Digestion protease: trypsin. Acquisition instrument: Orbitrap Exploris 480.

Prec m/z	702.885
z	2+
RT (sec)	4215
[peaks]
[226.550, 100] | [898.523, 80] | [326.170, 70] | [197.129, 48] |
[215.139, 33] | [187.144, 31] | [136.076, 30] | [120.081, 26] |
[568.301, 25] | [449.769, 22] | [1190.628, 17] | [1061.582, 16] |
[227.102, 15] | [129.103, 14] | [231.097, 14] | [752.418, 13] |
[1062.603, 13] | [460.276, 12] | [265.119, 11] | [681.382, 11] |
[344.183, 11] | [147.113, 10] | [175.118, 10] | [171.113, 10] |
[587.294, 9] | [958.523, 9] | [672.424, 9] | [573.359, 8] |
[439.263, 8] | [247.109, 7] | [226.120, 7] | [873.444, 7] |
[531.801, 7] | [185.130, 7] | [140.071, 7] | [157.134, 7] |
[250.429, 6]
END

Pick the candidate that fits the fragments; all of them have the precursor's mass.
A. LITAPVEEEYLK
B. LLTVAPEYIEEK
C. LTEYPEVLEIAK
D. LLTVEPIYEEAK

C

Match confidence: 99%
Marked peaks: 129.103: y(1)-H2O, 136.076: imm. Y, 147.113: y(1), 157.134: int(IA-CO), 185.130: int(IA), 187.144: a(2), 197.129: b(2)-H2O, 215.139: b(2), 227.102: int(PE), 231.097: int(TE), 326.170: b(3)-H2O, 344.183: b(3), 449.769: y(8)++, 460.276: y(4), 568.301: int(PEVLE), 573.359: y(5), 672.424: y(6), 681.382: int(PEVLEI), 898.523: y(8), 1061.582: y(9), 1190.628: y(10)